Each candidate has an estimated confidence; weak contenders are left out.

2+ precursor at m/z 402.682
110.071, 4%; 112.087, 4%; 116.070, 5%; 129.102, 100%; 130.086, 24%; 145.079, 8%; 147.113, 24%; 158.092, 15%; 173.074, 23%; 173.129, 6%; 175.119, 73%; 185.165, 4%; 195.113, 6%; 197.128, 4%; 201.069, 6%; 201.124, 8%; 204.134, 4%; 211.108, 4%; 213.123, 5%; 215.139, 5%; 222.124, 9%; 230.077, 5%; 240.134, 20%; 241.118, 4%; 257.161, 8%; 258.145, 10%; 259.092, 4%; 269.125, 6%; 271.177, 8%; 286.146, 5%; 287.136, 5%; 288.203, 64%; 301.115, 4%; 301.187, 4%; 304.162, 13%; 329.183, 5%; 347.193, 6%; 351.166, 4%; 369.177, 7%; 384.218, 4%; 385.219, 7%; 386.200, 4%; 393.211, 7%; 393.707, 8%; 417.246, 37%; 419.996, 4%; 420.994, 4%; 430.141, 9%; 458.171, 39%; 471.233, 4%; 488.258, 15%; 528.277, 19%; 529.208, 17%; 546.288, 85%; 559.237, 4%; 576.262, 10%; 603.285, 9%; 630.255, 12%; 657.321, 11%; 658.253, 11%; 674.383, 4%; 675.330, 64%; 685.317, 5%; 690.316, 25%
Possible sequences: {"M[+15.9949]VNDAE[-18.0106]K": "20%", "M[+15.9949]VND[-18.0106]AEK": "10%", "something unlisted": "70%"}
The doubt is over which residue is modified.
Peak annotations for the leading candidate: y1 147.113; y2 258.145; y3 329.183; y6 657.321; b6 658.253; y1-H2O 129.102; y1-NH3 130.086; y2-H2O 240.134; y2-NH3 241.118; b4-H2O 458.171; b5-H2O 529.208; a6 630.255

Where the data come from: Sampled organism(s): Homo sapiens. Sample conditions: strain: HEK293T; material: cells; genotype: control vector; treatment: control (empty vector); extract: anti-Flag immunoprecipitation. Digestion: trypsin. Data were collected with HCD fragmentation on Orbitrap Fusion Lumos.